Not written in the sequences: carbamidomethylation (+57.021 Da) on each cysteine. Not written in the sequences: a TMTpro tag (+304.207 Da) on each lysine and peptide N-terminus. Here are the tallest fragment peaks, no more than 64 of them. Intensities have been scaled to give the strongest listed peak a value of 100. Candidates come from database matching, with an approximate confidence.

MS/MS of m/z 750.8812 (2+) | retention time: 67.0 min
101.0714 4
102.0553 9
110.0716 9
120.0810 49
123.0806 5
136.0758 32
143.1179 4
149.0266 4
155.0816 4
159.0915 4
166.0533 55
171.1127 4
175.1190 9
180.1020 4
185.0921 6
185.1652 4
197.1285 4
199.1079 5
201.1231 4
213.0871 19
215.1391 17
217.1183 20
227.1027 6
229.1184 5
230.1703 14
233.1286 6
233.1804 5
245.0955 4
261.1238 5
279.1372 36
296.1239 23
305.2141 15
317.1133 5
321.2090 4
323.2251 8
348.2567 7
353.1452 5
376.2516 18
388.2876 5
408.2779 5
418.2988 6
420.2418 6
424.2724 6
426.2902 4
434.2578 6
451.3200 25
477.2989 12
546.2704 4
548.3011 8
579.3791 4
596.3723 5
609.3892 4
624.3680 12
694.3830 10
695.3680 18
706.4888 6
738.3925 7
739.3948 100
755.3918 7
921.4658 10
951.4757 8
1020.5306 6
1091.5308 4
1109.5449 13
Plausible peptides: {"ATFDPDTGLLM(+15.99)": "99%"}
Modifications: oxidation on M11
Calculated monoisotopic mass: 1499.7502 Da
Intensity explained: 53%
Bonds covered: 8 of 10
Precursor neutral mass: 1499.748 Da
Order not shown by the fragments: P5-D6, T7-G8
Labelled peaks: 166.0533 (y1) | 279.1372 (y2) | 376.2516 (b1) | 477.2989 (b2) | 624.3680 (b3) | 739.3948 (b4) | 951.4757 (b6) | 1109.5449 (b8) | 102.0553 (y1-CH4SO) | 215.1391 (y2-CH4SO) | 1091.5308 (b8-H2O) | 348.2567 (a1) | 596.3723 (a3) | 143.1179 (internal GL-CO) | 171.1127 (internal GL) | 185.0921 (internal DP-CO) | 213.0871 (internal DP) | 120.0810 (Imm-F) | 305.2141 (whole tag)

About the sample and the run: Taxonomy: Homo sapiens. The sample: strain: PC3; fraction: 5. The digesting enzyme was trypsin. Acquired on Q Exactive with HCD.